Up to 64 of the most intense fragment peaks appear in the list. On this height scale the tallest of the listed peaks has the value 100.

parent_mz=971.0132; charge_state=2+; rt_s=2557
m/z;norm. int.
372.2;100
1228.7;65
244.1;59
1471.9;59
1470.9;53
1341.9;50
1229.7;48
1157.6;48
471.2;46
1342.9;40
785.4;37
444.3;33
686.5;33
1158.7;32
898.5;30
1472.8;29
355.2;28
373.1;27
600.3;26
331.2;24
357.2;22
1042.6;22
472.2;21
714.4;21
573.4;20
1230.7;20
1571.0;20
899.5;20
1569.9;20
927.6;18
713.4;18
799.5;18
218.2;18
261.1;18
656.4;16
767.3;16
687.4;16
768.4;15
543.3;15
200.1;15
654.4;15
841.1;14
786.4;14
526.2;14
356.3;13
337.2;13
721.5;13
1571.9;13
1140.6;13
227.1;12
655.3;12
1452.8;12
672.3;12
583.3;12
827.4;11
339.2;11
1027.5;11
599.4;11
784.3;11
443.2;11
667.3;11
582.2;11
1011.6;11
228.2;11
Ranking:
- DQQVELADDQILEIIAK, probability 0.99
PTMs: none
Formula: C84H141N21O31
Mass error: +0.8 ppm
Explained intensity: 71%
Bond coverage: 14 of 16
Precursor neutral mass: 1940.012 Da
Order taken from the database: D1-Q2, A16-K17
Peak identities: 218.2 y2+; 331.2 y3+; 444.3 y4+; 573.4 y5+; 686.5 y6+; 799.5 y7+; 927.6 y8+; 1042.6 y9+; 1157.6 y10+; 1228.7 y11+; 1341.9 y12+; 1470.9 y13+; 1569.9 y14+; 785.4 y14++; 244.1 b2+; 372.2 b3+; 471.2 b4+; 600.3 b5+; 713.4 b6+; 784.3 b7+; 200.1 y2-H2O+; 1140.6 y10-NH3+; 1452.8 y13-H2O+; 227.1 b2-NH3+; 355.2 b3-NH3+; 582.2 b5-H2O+; 583.3 b5-NH3+; 767.3 b7-NH3+; 443.2 a4+; 373.1 b3+ isotope; 687.4 y6+ isotope; 1158.7 y10+ isotope; 1229.7 y11+ isotope; 1342.9 y12+ isotope; 1471.9 y13+ isotope; 1571.0 y14+ isotope

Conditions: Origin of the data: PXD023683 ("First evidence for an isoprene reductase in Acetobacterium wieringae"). Sample conditions: organism: enrichment culture (Acetobacterium wieringae and Comamonas sp.); material: cells; medium: H2/bicarbonate minimal medium; treatment: no isoprene; time: 10 days. enzyme=trypsin. Mass spectrometer Orbitrap Fusion Lumos, fragmentation HCD. The fragment scans are low resolution (about ±0.5 m/z).